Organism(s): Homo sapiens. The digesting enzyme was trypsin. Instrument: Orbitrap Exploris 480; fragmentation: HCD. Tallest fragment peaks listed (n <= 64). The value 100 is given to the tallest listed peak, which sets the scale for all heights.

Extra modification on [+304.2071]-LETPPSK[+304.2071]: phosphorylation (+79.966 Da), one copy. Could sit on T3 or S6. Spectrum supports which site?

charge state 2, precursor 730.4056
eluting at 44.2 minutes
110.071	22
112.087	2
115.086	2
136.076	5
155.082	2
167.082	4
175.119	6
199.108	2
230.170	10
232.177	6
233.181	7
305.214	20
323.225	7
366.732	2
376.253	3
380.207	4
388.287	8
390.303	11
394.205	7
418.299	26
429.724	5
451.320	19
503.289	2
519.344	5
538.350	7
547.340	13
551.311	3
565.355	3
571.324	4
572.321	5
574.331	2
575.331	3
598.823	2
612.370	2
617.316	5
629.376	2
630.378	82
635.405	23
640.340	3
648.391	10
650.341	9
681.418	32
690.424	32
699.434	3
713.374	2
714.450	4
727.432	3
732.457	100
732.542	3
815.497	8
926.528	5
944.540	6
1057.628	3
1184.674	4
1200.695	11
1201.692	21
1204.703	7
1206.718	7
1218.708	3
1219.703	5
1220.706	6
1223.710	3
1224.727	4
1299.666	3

The modification is placed on T3, which gives [+304.2071]-LET[+79.9663]PPSK[+304.2071]. The observation of y2 at 538.350, y3 at 635.405 and y4 at 732.457 is consistent with T3 and inconsistent with S6.

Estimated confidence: very high, 99%
Interpreted peaks:
305.214: whole tag
366.732: y4 2+
390.303: a1
418.299: b1
451.320: y1
519.344: a2
538.350: y2
547.340: b2
630.378: b3-H3PO4
635.405: y3
681.418: parent-H3PO4 2+
714.450: y4-H2O
727.432: b4-H3PO4
732.457: y4
815.497: y5-H3PO4
944.540: y6-H3PO4